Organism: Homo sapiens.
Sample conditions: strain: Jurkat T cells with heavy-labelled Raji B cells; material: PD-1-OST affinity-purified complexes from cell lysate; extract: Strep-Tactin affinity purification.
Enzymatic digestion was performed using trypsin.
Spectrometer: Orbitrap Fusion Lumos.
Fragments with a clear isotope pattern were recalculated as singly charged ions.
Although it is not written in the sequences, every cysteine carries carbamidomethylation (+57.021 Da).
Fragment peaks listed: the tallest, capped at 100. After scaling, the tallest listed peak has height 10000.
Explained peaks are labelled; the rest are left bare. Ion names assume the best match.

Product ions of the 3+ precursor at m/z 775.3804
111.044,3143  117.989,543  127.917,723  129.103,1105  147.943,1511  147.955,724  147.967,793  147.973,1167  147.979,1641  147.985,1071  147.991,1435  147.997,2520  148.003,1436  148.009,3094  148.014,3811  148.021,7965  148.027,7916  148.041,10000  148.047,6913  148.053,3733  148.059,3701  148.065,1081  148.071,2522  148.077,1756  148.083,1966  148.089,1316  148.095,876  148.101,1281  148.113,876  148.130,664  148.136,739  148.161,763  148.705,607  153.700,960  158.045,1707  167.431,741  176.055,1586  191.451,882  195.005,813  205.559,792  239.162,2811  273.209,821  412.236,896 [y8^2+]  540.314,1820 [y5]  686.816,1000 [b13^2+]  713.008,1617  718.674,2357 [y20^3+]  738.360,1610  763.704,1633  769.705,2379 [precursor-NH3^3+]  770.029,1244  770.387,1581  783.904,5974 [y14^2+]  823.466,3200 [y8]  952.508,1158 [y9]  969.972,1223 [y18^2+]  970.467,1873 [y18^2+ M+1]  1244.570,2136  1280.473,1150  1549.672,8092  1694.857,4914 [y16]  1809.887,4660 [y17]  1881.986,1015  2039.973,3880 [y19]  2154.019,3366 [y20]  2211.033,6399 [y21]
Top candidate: IGNTEDGAPHK(+8.01)EDEPSVGQVAR(+10.01)
Chance of being right: 0.90
Modifications: a heavy SILAC label on K11 and a heavy SILAC label on R22
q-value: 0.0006
Protein: (E3-independent) E2 ubiquitin-conjugating enzyme (UBE2O, Q9C0C9)
Position in protein: 662-683
Organism: Homo sapiens
Observed mass: 2323.119 Da